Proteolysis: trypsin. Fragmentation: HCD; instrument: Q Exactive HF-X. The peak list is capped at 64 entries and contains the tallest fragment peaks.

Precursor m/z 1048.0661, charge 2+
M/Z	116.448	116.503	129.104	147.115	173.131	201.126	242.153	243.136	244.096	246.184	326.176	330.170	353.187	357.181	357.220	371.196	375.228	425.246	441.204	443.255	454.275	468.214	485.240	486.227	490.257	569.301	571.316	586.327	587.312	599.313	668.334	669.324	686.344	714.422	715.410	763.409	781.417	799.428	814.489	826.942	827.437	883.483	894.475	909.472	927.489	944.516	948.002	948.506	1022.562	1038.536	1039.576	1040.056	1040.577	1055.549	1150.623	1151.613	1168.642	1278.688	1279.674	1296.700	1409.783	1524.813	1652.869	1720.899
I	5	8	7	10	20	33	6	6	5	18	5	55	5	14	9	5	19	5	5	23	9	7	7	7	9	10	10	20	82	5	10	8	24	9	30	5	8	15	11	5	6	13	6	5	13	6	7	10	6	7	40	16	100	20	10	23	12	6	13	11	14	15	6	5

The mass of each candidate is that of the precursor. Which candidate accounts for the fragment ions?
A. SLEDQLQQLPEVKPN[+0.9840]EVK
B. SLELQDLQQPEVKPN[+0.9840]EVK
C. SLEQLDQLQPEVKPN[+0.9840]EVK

B, SLELQDLQQPEVKPN[+0.9840]EVK.

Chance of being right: 0.99
Identified fragments:
129.104: y1-H2O
147.115: y1
173.131: a2
201.126: b2
242.153: int LQ
243.136: int LE
244.096: int QD
246.184: y2
326.176: int PEV
330.170: b3
353.187: int ELQ-H2O
357.181: int LQD
357.220: y3-H2O
371.196: int ELQ
375.228: y3
425.246: b4-H2O
441.204: int PN[+0.9840]EV
443.255: b4
454.275: int PEVK
485.240: int QDLQ
486.227: int ELQD
490.257: y4
569.301: y5-H2O
571.316: b5
587.312: y5
668.334: b6-H2O
686.344: b6
715.410: y6
781.417: b7-H2O
799.428: b7
826.942: y14(2+)
827.437: y14(2+) iso1
883.483: y15(2+)
909.472: b8-H2O
927.489: b8
948.002: y16(2+)
948.506: y16(2+) iso1
1022.562: y9-H2O
1040.577: y9
1055.549: b9
1150.623: y10-H2O
1151.613: y10-NH3
1168.642: y10
1278.688: y11-H2O
1279.674: y11-NH3
1296.700: y11
1409.783: y12
1524.813: y13
1652.869: y14
1720.899: b15